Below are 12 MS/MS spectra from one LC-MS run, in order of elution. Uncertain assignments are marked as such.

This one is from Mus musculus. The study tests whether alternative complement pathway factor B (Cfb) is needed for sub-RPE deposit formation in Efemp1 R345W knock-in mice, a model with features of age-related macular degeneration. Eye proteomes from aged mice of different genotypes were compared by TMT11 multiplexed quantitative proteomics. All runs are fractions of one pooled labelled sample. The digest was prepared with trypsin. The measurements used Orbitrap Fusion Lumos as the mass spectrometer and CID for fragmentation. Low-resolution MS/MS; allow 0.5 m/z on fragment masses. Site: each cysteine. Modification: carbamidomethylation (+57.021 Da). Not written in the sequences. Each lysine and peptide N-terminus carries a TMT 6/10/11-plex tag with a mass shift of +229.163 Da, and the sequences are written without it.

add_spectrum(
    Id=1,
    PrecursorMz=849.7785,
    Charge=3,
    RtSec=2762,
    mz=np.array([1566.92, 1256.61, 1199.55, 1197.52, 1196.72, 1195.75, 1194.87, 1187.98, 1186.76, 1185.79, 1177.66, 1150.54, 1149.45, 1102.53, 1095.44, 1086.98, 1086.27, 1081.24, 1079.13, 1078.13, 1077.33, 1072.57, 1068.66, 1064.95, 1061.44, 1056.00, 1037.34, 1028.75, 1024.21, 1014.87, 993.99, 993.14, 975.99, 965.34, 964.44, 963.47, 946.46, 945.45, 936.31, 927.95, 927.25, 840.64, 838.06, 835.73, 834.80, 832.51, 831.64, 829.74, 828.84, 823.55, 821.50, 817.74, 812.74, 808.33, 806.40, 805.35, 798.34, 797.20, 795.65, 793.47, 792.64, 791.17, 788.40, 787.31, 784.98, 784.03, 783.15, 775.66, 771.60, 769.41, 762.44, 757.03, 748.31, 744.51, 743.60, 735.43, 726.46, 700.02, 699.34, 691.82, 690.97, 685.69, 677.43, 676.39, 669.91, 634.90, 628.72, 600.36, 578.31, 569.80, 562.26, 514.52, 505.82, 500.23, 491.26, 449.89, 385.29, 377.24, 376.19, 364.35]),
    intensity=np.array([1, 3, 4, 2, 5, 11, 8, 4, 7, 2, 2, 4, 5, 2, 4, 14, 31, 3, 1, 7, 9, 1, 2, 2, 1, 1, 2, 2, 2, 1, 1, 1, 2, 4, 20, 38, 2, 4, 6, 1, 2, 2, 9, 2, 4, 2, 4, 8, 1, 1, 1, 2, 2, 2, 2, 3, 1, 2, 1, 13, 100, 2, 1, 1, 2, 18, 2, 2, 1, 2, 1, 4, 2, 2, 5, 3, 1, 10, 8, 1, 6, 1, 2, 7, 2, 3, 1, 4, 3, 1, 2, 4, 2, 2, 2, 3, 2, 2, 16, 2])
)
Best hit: RNLREEQLEADGTENADK via the M+1 peak
Probability: 99%
Calculated mass: 2545.3138 Da | Explained intensity: 51% | Taxon: Mus musculus
Assignments: 376.19 y1 | 562.26 y3 | 676.39 y4 | 805.35 y5 | 963.47 y7 | 1149.45 y9 | 1081.24 y17++ | 385.29 b4++ | 449.89 b5++ | 578.31 b7++ | 634.90 b8++ | 699.34 b9++ | 792.64 b11++ | 1086.27 b17++ | 945.45 y7-H2O | 1077.33 b17-H2O++ or b17-NH3++ | 377.24 y1 iso1 | 677.43 y4 iso1 | 806.40 y5 iso1 | 964.44 y7 iso1 | 1150.54 y9 iso1

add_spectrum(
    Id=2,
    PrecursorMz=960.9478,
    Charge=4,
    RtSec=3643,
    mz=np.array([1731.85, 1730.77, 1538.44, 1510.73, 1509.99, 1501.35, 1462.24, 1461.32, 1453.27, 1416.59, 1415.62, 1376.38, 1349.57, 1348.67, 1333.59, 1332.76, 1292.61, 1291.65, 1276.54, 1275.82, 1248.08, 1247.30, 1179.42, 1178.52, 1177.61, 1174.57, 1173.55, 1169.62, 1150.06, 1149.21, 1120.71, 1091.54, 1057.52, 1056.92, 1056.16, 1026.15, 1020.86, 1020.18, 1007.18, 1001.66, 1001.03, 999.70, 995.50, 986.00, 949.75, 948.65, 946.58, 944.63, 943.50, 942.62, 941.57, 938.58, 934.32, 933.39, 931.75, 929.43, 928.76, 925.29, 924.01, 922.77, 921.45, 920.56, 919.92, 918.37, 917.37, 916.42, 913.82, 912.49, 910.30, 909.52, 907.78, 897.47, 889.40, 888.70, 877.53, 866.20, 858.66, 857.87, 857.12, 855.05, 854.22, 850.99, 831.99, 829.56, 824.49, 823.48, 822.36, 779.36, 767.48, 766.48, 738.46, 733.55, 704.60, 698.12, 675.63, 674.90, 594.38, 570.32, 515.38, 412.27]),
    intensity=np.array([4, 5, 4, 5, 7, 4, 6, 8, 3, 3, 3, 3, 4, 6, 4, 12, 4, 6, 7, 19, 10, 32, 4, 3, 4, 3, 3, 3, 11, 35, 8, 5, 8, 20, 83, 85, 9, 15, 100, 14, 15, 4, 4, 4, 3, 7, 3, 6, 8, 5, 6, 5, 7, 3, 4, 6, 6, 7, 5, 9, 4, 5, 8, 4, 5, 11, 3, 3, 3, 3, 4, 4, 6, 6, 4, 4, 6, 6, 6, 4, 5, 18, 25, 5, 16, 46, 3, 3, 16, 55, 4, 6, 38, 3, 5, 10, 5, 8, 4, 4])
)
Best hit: GP[+15.9949]P[+15.9949]GPVGPP[+15.9949]GSNGPVGEP[+15.9949]GPEGP[+15.9949]AGNDGTP[+15.9949]GRDGAVGER
Probability: 50%
Runners-up: GP[+15.9949]P[+15.9949]GPVGPP[+15.9949]GSNGPVGEPGP[+15.9949]EGP[+15.9949]AGNDGTP[+15.9949]GRDGAVGER 15%
Assignments, assuming the first: 916.42 y9 | 922.77 y19++ | 1056.16 y22++ | 704.60 y22+++ | 1120.71 y23++ | 1247.30 y26++ | 831.99 y26+++ | 1275.82 y27++ | 850.99 y27+++ | 1332.76 y28++ | 1376.38 y29++ | 1461.32 y31++ | 1007.18 y32+++ | 1538.44 y33++ | 1026.15 y33+++ | 570.32 b4 | 766.48 b6 | 823.48 b7 | 920.56 b8 | 1177.61 b11 | 1291.65 b12 | 1348.67 b13 | 674.90 b13++ | 1730.77 b17 | 1169.62 y12-H2O | 1001.03 y32-H2O+++ | 1020.18 y33-H2O+++ or y33-NH3+++ | 1149.21 y24++ or b23++ | 767.48 b6 iso1 | 824.49 b7 iso1 | 917.37 y9 iso1 | 1178.52 b11 iso1 | 1292.61 b12 iso1 | 1349.57 b13 iso1 | 1731.85 b17 iso1

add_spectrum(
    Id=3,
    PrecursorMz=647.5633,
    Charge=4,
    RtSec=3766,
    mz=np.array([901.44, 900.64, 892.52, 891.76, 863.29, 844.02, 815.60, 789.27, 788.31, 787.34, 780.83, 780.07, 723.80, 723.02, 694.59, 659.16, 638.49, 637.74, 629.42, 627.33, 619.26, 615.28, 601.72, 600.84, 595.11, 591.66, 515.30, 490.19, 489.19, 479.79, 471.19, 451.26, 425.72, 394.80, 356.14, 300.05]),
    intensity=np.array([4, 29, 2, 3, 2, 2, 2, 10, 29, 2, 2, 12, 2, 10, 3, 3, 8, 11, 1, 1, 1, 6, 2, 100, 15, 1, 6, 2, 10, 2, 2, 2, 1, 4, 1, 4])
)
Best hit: DGSP[+15.9949]GEP[+15.9949]GANGLP[+15.9949]GAAGERGPSGFR
Probability: 30%
Runners-up: DGSP[+15.9949]GEP[+15.9949]GANGLPGAAGERGP[+15.9949]SGFR 5%
Assignments, assuming the first: 637.74 y13++ | 723.02 y15++ | 780.07 y16++ | 844.02 y18++ | 900.64 y19++ | 489.19 b3 | 659.16 b5 | 788.31 b6 | 471.19 b3-H2O | 600.84 y19+++ or b11++ | 490.19 b3 iso1 | 789.27 b6 iso1

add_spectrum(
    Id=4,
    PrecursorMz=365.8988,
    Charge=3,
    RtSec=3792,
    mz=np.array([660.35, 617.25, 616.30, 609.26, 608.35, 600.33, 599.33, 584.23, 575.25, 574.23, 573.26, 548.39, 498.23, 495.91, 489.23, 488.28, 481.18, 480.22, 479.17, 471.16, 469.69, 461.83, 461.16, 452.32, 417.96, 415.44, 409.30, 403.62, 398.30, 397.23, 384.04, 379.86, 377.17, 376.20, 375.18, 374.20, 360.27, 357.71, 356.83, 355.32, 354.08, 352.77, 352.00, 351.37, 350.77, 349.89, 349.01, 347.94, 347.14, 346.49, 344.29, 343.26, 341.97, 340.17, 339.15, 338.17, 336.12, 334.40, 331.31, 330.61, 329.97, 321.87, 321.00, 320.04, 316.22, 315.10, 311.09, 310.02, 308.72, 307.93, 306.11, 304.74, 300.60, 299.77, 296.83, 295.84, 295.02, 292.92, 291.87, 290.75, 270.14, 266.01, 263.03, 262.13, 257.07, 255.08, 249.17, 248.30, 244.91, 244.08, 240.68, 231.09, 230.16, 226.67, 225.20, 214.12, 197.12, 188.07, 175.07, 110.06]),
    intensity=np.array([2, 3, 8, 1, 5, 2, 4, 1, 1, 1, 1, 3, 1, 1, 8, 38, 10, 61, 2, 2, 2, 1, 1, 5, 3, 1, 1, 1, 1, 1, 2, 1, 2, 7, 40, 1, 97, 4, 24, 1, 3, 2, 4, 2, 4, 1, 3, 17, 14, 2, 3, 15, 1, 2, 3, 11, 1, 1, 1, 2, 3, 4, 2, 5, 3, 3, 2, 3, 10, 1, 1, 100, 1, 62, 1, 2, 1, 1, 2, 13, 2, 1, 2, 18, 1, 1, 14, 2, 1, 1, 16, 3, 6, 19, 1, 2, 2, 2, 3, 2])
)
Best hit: IHQLLSR
Probability: 98%
Calculated mass: 1094.6763 Da | Explained intensity: 53% | Taxon: Mus musculus
Assignments: 175.07 y1 | 262.13 y2 | 375.18 y3 | 488.28 y4 | 616.30 y5 | 308.72 y5++ | 343.26 b1 | 480.22 b2 | 240.68 b2++ | 608.35 b3 | 304.74 b3++ | 299.77 y5-H2O++ | 110.06 immonium H | 376.20 y3 iso1 | 481.18 b2 iso1 | 489.23 y4 iso1 | 609.26 b3 iso1 | 617.25 y5 iso1

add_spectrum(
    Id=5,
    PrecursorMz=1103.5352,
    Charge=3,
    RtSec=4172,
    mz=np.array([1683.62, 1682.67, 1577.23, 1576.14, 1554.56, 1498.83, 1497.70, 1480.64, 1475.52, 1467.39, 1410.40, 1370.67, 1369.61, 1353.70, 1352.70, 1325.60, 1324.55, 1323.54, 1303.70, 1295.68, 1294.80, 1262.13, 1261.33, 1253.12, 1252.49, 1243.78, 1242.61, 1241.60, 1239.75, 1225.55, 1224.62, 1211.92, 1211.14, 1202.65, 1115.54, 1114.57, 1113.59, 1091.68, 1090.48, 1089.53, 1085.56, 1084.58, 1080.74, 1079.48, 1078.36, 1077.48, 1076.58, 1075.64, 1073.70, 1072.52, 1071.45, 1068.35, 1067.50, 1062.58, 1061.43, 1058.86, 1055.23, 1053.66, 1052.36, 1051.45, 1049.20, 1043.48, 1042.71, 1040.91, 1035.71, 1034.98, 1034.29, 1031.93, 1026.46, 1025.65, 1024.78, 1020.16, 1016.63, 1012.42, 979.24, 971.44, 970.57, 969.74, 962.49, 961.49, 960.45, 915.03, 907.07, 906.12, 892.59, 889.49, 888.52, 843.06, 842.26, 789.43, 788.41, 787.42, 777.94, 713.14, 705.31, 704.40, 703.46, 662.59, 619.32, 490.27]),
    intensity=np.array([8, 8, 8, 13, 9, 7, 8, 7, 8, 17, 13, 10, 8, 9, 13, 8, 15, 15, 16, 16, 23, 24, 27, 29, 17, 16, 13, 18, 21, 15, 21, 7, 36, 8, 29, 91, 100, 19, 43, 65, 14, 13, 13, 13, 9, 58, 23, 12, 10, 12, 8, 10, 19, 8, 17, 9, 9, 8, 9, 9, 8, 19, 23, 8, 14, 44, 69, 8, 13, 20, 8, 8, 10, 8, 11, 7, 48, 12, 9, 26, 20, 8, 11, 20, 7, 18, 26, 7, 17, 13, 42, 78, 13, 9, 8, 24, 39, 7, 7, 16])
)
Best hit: MQVDQ[+0.9840]EEPHTEEQQQQPQTPAENK
Probability: 40%
Runners-up: MQVDQEEPHTEEQQQQPQTPAENK via the M+1 peak 20%; MQ[+0.9840]VDQEEPHTEEQQQQPQTPAENK 10%
Assignments, assuming the first: 490.27 y2 | 619.32 y3 | 787.42 y5 | 888.52 y6 | 1016.63 y7 | 1113.59 y8 | 1241.60 y9 | 1369.61 y10 | 1497.70 y11 | 1303.70 y20++ | 703.46 b4 | 961.49 b6 | 777.94 b11++ | 970.57 b14++ | 1034.29 b15++ | 1211.14 b18++ | 1467.39 b23++ | 1224.62 y9-NH3 | 1072.52 b7-H2O | 1025.65 b15-H2O++ | 1089.53 b16-H2O++ | 788.41 y5 iso1 | 889.49 y6 iso1 | 962.49 b6 iso1 | 1073.70 b7-H2O iso1 | 1225.55 y9-NH3 iso1 | 1242.61 y9 iso1 | 1498.83 y11 iso1

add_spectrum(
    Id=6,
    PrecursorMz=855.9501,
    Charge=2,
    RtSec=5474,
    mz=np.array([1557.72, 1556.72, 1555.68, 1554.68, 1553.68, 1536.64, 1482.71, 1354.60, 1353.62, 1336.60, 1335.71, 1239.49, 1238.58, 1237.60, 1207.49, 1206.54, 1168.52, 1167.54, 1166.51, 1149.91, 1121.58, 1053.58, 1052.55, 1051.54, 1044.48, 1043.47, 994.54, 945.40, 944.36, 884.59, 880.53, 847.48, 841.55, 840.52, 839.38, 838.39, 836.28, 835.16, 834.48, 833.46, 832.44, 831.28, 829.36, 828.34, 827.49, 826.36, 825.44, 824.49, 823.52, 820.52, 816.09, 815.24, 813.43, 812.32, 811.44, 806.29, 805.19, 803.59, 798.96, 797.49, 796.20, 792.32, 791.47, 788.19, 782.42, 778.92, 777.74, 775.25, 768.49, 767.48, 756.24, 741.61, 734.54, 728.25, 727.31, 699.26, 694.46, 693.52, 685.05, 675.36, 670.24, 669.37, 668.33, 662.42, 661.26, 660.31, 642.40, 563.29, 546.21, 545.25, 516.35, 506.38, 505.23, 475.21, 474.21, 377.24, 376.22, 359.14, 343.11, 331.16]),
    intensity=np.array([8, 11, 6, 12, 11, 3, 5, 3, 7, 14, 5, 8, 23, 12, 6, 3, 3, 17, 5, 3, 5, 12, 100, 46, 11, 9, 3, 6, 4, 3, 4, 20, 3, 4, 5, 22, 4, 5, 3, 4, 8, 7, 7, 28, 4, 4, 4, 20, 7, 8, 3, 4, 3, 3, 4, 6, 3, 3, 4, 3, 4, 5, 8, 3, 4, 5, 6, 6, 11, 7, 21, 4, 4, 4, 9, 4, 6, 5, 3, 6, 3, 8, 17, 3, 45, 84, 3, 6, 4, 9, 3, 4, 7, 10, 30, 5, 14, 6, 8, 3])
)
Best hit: EDAN[+0.9840]GNIVYEK
Probability: 99%
Calculated mass: 1709.8878 Da | Explained intensity: 36% | Taxon: Mus musculus
Assignments: 376.22 y1 | 505.23 y2 | 668.33 y3 | 767.48 y4 | 880.53 y5 | 994.54 y6 | 1051.54 y7 | 1166.51 y8 | 1237.60 y9 | 359.14 b1 | 474.21 b2 | 545.25 b3 | 660.31 b4 | 831.28 b6 | 944.36 b7 | 1043.47 b8 | 1206.54 b9 | 699.26 b5-H2O | 331.16 a1 | 377.24 y1 iso1 | 475.21 b2 iso1 | 546.21 b3 iso1 | 661.26 b4 iso1 | 669.37 y3 iso1

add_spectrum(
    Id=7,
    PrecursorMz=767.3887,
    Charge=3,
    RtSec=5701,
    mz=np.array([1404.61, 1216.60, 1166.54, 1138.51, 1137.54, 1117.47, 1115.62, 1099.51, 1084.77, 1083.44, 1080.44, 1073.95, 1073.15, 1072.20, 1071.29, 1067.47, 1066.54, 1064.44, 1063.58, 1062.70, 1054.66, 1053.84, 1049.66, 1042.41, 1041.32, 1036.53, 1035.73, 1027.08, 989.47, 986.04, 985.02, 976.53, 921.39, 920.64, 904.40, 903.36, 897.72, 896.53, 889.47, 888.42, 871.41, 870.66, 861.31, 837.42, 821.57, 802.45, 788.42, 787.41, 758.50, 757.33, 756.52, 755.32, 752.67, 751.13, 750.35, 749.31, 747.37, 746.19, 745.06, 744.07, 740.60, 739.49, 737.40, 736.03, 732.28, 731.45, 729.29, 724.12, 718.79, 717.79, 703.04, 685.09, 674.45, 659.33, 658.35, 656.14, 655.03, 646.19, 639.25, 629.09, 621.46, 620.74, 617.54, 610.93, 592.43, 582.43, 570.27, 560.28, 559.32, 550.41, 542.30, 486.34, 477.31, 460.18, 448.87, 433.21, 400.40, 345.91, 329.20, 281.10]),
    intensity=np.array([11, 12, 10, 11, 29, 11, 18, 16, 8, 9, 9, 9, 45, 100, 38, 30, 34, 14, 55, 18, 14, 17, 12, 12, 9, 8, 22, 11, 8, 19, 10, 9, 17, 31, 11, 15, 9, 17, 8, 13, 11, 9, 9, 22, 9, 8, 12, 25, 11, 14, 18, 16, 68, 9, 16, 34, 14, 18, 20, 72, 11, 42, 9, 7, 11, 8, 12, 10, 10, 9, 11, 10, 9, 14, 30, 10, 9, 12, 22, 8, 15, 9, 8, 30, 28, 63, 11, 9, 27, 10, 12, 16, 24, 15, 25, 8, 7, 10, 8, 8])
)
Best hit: unknown

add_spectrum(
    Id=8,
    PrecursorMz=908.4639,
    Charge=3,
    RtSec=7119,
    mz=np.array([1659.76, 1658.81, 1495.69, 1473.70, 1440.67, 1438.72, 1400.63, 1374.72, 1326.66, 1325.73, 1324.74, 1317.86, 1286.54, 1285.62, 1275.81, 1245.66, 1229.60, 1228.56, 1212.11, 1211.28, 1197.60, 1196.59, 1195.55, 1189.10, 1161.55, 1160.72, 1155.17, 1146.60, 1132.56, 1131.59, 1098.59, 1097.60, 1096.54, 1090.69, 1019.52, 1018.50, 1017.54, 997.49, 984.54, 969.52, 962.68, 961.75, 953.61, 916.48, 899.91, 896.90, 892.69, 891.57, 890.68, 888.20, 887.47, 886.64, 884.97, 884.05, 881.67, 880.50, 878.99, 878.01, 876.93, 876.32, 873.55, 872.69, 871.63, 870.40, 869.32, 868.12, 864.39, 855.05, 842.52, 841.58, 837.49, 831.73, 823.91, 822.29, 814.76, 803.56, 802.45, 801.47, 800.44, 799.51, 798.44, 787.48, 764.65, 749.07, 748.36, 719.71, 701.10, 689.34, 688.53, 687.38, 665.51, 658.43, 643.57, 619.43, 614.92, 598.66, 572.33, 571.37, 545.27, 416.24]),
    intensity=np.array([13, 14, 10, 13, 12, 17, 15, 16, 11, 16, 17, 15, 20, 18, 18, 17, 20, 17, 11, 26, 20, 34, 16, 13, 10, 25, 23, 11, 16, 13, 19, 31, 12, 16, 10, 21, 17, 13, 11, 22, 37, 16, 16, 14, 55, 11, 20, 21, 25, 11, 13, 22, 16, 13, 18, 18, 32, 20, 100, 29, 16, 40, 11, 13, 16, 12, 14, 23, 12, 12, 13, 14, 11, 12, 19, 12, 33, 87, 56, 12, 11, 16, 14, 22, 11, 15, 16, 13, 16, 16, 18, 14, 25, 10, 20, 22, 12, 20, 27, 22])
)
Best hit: QNSQLPAQVQN[+0.9840]GPSQEELEIQR
Probability: 45%
Runners-up: QN[+0.9840]SQLPAQVQNGPSQEELEIQR 20%; Q[+0.9840]NSQLPAQVQNGPSQEELEIQR 15%; QNSQ[+0.9840]LPAQVQNGPSQEELEIQR 10%
Taxon: Mus musculus
Assignments, assuming the first: 416.24 y3 | 545.27 y4 | 658.43 y5 | 787.48 y6 | 916.48 y7 | 1131.59 y9 | 1228.56 y10 | 1285.62 y11 | 643.57 y11++ | 1400.63 y12 | 701.10 y12++ | 962.68 y17++ | 687.38 b4 | 800.44 b5 | 1096.54 b8 | 1195.55 b9 | 1438.72 b11 | 1495.69 b12 | 748.36 b12++ | 1211.28 b20++ | 880.50 b6-NH3

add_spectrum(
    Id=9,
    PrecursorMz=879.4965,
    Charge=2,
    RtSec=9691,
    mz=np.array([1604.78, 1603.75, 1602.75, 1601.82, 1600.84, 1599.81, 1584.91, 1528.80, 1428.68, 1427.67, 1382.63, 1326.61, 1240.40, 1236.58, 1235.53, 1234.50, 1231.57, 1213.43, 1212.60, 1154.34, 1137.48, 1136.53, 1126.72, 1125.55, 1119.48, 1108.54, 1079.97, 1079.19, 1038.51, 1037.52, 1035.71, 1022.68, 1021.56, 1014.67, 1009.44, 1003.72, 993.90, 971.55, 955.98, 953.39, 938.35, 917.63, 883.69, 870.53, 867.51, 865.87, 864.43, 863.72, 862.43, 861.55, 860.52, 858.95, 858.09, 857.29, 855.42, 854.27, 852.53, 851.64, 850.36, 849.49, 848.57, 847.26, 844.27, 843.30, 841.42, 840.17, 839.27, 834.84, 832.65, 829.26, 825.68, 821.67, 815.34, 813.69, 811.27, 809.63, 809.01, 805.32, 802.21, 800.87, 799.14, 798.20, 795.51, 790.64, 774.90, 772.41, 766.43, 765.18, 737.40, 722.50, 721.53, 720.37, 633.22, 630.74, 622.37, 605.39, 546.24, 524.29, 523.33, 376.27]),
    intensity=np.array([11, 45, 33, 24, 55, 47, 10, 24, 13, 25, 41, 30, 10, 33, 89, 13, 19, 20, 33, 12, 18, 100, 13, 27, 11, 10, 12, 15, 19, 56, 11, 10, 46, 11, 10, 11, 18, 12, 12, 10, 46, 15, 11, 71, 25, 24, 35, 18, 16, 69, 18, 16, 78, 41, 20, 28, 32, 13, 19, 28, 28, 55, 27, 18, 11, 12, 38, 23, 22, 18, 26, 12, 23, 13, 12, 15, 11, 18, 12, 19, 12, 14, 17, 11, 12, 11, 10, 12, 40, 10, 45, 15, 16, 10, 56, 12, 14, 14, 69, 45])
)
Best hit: TTNSSW[+31.9898]VVVFK
Probability: 90%
Calculated mass: 1756.9765 Da | Explained intensity: 37% | Taxon: Mus musculus
Assignments: 376.27 y1 | 523.33 y2 | 622.37 y3 | 721.53 y4 | 1125.55 y7 | 1212.60 y8 | 1326.61 y9 | 1427.67 y10 | 546.24 b3 | 633.22 b4 | 720.37 b5 | 938.35 b6 | 1037.52 b7 | 1136.53 b8 | 1235.53 b9 | 1382.63 b10 | 1119.48 b8-NH3 | 605.39 a4 or y3-NH3 | 1108.54 y7-NH3 or a8 | 870.53 prec-H2O++ | 524.29 y2 iso1 | 722.50 y4 iso1 | 1126.72 y7 iso1 | 1137.48 b8 iso1 | 1213.43 y8 iso1 | 1236.58 b9 iso1 | 1428.68 y10 iso1

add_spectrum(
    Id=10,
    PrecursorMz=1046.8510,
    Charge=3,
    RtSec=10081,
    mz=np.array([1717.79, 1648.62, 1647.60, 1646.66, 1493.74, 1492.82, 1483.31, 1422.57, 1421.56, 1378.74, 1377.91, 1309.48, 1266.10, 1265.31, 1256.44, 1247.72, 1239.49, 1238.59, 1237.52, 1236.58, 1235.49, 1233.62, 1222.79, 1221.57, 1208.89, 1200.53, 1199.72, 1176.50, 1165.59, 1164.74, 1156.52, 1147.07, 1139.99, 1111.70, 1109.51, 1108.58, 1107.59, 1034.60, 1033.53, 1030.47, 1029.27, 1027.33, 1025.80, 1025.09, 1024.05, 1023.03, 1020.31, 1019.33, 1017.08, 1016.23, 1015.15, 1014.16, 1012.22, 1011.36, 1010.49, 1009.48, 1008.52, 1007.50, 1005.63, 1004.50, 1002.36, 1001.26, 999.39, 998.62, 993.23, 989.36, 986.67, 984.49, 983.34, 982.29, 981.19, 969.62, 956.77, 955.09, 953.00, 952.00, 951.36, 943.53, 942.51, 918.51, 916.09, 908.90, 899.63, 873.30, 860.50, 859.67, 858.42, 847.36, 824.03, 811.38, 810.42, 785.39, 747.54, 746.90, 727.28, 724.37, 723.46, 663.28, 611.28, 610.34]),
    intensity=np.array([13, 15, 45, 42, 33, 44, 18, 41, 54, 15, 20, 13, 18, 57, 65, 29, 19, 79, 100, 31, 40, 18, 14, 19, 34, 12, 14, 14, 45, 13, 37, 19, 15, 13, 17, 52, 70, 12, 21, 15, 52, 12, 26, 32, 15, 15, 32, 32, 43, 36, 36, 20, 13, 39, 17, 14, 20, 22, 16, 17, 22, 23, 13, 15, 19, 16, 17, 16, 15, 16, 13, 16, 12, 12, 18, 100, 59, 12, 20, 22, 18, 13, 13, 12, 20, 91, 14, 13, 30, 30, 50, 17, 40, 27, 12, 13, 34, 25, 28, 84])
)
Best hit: W[+3.9949]QDPSADGM[+15.9949]PSPQPSSNPSLSLPQPLR
Probability: 85%
Calculated mass: 3137.5291 Da | Explained intensity: 44% | Taxon: Mus musculus
Assignments: 610.34 y5 | 723.46 y6 | 810.42 y7 | 1010.49 y9 | 1107.59 y10 | 1221.57 y11 | 1492.82 y14 | 746.90 y14++ | 1717.79 y16 | 859.67 y16++ | 952.00 y18++ | 1025.09 y19++ | 663.28 b3 | 847.36 b5 | 918.51 b6 | 1033.53 b7 | 1237.52 b9 | 1421.56 b11 | 1646.66 b13 | 824.03 b13++ | 916.09 b15++ | 1208.89 b21++ | 1265.31 b22++ | 1007.50 b17-H2O++ | 611.28 y5 iso1 | 724.37 y6 iso1 | 811.38 y7 iso1 | 1034.60 b7 iso1 | 1422.57 b11 iso1 | 1493.74 y14 iso1 | 1647.60 b13 iso1

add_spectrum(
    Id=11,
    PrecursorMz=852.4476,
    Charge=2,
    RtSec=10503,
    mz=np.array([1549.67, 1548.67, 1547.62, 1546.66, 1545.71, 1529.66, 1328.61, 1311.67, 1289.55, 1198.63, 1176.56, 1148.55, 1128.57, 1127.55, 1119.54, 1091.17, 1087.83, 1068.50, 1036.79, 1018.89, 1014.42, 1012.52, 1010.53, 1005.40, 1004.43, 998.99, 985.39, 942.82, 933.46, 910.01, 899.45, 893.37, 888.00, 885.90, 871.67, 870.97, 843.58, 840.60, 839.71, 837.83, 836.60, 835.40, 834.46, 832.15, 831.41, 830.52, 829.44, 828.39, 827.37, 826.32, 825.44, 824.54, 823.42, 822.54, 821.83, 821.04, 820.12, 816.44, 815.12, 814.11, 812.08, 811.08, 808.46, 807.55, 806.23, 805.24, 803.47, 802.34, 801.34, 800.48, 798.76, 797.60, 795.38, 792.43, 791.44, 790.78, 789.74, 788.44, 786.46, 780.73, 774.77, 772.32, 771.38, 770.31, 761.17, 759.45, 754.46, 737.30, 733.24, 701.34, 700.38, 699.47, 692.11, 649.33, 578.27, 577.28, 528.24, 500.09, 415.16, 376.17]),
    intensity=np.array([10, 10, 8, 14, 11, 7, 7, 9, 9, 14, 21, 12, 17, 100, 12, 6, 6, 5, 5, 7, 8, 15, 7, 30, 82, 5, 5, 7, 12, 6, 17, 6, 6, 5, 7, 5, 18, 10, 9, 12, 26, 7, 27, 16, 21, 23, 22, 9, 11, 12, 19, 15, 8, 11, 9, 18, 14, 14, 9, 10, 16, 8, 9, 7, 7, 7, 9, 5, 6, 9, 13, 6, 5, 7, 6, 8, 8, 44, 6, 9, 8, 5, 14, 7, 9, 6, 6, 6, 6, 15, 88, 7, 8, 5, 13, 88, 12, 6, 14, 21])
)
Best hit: GQLGDAGALDAIW[+31.9898]R
Probability: 90%
Calculated mass: 1702.8841 Da | Explained intensity: 49% | Taxon: Mus musculus
Assignments: 577.28 y4 | 933.46 y8 | 1004.43 y9 | 1119.54 y10 | 1176.56 y11 | 1289.55 y12 | 415.16 b2 | 528.24 b3 | 700.38 b5 | 771.38 b6 | 899.45 b8 | 1012.52 b9 | 1127.55 b10 | 1198.63 b11 | 1311.67 b12 | 1529.66 b13 | 376.17 y2-NH3 | 788.44 y6-NH3 | 754.46 b6-NH3 | 843.58 prec-H2O++ | 578.27 y4 iso1 | 701.34 b5 iso1 | 772.32 b6 iso1 | 1005.40 y9 iso1 | 1128.57 b10 iso1

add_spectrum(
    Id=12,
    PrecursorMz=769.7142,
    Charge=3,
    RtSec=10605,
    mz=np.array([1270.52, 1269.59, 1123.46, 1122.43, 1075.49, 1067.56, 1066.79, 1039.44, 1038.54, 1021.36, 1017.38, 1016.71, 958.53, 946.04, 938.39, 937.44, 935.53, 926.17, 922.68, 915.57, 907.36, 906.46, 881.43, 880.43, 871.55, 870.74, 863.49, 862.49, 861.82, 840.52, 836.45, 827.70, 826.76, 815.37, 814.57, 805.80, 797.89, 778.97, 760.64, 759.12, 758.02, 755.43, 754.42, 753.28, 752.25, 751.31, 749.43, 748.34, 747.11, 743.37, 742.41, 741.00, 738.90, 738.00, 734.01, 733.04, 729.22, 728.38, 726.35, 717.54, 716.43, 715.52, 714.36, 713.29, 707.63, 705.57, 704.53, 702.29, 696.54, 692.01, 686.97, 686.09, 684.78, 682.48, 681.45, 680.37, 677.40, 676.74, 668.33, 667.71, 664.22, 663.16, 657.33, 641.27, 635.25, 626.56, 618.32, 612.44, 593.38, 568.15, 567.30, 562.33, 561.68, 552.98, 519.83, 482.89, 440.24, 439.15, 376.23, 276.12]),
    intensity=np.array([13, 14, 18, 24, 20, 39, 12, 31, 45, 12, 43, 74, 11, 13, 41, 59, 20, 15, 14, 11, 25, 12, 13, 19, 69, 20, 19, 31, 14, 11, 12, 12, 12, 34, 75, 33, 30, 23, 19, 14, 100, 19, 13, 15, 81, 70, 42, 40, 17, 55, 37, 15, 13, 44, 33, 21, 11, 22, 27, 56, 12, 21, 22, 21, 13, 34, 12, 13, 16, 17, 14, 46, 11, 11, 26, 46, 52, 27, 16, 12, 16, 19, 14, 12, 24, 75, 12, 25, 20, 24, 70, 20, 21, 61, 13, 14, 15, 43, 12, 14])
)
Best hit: LQW[+31.9898]M[+15.9949]AGGTFTGEALQYTR
Probability: 80%
Assignments: 276.12 y2 | 439.15 y3 | 567.30 y4 | 680.37 y5 | 751.31 y6 | 376.23 y6++ | 880.43 y7 | 937.44 y8 | 1038.54 y9 | 519.83 y9++ | 593.38 y10++ | 836.45 b4 | 907.36 b5 | 1269.59 b9 | 686.09 b10++ | 714.36 b11++ | 778.97 b12++ | 814.57 b13++ | 1016.71 b16++ | 705.57 b11-H2O++ | 440.24 y3 iso1 | 568.15 y4 iso1 | 681.45 y5 iso1 | 881.43 y7 iso1 | 938.39 y8 iso1 | 1039.44 y9 iso1 | 1270.52 b9 iso1